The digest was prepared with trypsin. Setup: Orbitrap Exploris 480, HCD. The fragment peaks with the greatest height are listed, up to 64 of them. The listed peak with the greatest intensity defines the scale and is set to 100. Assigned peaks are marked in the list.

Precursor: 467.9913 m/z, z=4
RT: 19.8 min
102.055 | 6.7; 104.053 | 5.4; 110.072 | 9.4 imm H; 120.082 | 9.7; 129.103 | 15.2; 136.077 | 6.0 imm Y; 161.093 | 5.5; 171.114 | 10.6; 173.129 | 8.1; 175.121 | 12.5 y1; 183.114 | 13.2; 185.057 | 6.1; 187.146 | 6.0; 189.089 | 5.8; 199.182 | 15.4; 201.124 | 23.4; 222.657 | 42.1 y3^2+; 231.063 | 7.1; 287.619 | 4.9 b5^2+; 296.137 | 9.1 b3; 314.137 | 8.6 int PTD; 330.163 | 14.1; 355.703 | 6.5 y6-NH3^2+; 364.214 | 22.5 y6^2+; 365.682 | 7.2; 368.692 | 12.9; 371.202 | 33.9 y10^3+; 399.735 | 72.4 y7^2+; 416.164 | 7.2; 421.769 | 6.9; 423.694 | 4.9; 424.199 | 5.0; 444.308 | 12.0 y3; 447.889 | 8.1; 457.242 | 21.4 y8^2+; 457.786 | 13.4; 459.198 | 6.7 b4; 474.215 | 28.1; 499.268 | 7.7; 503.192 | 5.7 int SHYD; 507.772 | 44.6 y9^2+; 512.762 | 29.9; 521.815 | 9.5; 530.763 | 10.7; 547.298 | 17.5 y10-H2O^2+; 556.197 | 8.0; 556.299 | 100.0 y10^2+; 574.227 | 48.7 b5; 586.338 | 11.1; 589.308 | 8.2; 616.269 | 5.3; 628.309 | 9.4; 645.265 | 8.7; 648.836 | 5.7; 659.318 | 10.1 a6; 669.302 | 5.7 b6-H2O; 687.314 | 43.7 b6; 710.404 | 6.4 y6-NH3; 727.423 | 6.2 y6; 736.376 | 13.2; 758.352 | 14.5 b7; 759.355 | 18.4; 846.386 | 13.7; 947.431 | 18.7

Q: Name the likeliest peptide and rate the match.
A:
- ASHYDIAPTDAPADLRR, 0.99

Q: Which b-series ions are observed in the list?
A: b3, b4, b5, b6 and b7.

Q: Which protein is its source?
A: Adenylate cyclase (C3Y92_18650, A0A4P6I537, Solidesulfovibrio carbinolicus), residues 71 to 87.

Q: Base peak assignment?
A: At m/z 556.299 the ion is y10^2+, which denotes the last 10 residues (PTDAPADLRR), charge 2+.